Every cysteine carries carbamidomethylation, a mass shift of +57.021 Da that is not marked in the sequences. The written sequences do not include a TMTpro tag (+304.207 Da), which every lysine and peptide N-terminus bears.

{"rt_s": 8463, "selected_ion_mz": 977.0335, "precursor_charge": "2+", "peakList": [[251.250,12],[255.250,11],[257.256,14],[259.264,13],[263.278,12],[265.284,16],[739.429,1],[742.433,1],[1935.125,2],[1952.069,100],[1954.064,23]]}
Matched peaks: -
Candidate sequences:
1. AMELSFALVNGNNIR 60%
Measured neutral mass: 1952.052 Da

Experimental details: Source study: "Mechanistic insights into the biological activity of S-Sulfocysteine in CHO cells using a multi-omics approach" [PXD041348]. Source species: Cricetulus griseus. Sample details: run type: fraction series; strain: CHO-K1 GS; material: cells; extract: tryptic peptides, high pH reversed-phase fraction; fraction: fraction 4. Enzymatic digestion was performed using trypsin. The measurements were made on timsTOF Pro.